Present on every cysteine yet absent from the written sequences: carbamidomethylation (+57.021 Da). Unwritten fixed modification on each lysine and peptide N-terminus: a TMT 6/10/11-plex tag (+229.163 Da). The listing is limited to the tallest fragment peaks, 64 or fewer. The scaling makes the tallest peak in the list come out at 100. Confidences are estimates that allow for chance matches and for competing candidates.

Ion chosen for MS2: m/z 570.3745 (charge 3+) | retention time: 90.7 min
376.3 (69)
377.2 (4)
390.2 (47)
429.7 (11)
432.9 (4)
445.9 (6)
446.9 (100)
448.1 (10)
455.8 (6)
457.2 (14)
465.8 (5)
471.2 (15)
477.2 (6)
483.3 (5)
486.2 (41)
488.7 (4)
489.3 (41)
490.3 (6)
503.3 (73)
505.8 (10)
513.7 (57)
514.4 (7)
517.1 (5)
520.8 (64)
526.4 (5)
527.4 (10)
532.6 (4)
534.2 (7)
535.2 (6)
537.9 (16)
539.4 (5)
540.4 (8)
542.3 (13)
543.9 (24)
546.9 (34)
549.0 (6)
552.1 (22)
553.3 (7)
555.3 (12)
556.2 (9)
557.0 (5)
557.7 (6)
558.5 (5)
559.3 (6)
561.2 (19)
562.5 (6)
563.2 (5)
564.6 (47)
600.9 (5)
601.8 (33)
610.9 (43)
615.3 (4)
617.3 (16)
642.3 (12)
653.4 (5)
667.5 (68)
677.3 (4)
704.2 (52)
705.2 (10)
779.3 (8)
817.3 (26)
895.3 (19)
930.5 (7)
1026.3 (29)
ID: SVILHLLSQLK - tentative; else SVILHLISQLK - tentative
Neutral mass: 1708.102 Da
Fragment ions, taking the likeliest candidate: 376.3 = y(1), 489.3 = y(2), 617.3 = y(3), 704.2 = y(4), 817.3 = y(5), 930.5 = y(6), 465.8 = y(6)++, 534.2 = y(7)++, 642.3 = b(4), 779.3 = b(5), 390.2 = b(5)++, 446.9 = b(6)++, 503.3 = b(7)++, 546.9 = b(8)++, 610.9 = b(9)++, 667.5 = b(10)++, 471.2 = y(2)-H2O, 537.9 = b(8)-H2O++, 601.8 = b(9)-H2O++, 564.6 = precursor-H2O+++, 377.2 = y(1) isotope, 490.3 = y(2) isotope, 705.2 = y(4) isotope

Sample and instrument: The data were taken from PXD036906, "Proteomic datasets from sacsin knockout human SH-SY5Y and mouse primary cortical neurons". This sample is of Mus musculus origin. The digesting enzyme was trypsin. Fragmented by CID. Fragments were measured at unit resolution, so match them within 0.5 m/z.